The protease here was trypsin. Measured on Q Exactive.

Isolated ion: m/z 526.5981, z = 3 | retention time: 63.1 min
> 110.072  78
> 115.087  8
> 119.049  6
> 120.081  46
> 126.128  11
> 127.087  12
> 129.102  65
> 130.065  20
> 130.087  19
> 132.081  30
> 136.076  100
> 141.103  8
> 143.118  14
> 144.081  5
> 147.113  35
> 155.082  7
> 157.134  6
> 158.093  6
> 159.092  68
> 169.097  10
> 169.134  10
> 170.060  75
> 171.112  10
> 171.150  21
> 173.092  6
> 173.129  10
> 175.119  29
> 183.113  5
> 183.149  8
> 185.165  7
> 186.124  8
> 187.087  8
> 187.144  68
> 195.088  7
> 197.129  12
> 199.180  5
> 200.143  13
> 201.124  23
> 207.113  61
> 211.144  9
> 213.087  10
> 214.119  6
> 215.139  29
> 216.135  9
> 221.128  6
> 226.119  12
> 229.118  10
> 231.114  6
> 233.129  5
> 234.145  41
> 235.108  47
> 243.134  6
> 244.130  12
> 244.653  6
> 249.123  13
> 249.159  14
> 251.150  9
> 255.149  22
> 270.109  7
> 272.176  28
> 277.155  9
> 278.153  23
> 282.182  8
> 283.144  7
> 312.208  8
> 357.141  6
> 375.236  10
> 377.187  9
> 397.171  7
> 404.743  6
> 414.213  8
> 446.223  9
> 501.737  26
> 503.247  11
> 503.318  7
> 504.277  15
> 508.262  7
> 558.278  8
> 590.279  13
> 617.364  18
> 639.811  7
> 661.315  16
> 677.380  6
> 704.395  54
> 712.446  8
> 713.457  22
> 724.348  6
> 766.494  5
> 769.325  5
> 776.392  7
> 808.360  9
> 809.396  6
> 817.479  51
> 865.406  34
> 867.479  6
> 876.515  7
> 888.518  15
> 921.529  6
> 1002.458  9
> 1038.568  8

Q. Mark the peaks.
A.
mz,ion
136.076,immonium Y
110.072,immonium H
159.092,immonium W
129.102,y1-H2O
120.081,immonium F
234.145,y2
147.113,y1
865.406,y9
272.176,a2
501.737,y10++
130.087,y1-NH3
661.315,y7
590.279,y6
503.247,y5
1002.458,y10
216.135,y2-H2O
446.223,y4
558.278,y11++
414.213,int(YLH)
639.811,y12++
270.109,int(GPD)
357.141,int(SGPD)

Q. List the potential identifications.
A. WLYLHGFASGPDSK (0.99)

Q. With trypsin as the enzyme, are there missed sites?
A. Missed cleavages: none.

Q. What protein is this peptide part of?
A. Esterase (MXAN_7013, Q1CWU7), residues 15 to 28.

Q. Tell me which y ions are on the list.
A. y1, y2, y4, y5, y6, y7, y9, y10, y11 and y12.